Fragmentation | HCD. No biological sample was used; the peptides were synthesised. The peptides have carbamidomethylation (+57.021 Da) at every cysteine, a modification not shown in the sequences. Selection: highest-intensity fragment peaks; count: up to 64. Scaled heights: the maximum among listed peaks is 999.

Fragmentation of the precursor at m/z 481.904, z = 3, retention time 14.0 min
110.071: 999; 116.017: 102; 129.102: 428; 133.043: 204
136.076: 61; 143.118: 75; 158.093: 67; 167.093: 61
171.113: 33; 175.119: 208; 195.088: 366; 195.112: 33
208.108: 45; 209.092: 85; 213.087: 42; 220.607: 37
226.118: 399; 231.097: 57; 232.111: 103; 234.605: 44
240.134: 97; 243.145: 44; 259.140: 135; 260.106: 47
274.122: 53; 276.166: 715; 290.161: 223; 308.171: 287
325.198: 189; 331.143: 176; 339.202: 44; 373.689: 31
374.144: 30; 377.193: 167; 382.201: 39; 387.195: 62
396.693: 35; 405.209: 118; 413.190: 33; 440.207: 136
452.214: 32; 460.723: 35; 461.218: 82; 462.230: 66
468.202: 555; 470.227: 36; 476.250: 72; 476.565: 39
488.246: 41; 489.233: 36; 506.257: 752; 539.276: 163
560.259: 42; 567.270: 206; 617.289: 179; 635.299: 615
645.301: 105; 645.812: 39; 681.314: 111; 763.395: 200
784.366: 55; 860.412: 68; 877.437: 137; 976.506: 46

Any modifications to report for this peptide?
No, none to report.

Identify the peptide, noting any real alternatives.
HGLCVNKETETR - almost certain

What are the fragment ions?
ion	m/z
y1+	175.12
y2+	276.17
y3+	405.21
y4+	506.26
y5+	635.30
y6+	763.40
y6++	382.20
y7+	877.44
y8+	976.51
b2+	195.09
b3+	308.17
b4+	468.20
b4++	234.61
b5+	567.27
b6+	681.31
y1-NH3+	158.09
y2-NH3+	259.14
y3-H2O+	387.20
y4-H2O+	488.25
y4-NH3+	489.23
y5-H2O+	617.29
y6-NH3++	373.69
y7-NH3+	860.41
y9-NH3++	560.26
b3-H2O+	290.16
b7-NH3++	396.69
b8-H2O++	460.72
b8-NH3++	461.22
a2+	167.09
a4+	440.21
a5+	539.28
GL-CO internal	143.12
GL internal	171.11
ET-H2O internal	213.09
ET internal	231.10
CV-CO internal	232.11
NK internal	243.15
CV internal	260.11
LC internal	274.12
GLC internal	331.14
imm. H	110.07
imm. C(cam)	133.04

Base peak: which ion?
m/z 110.071 = imm. H; the immonium ion of histidine.

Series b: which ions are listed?
b2, b3, b4, b5 and b6.

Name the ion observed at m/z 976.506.
m/z 976.506 represents y8+, namely the last 8 residues (VNKETETR), charge 1+.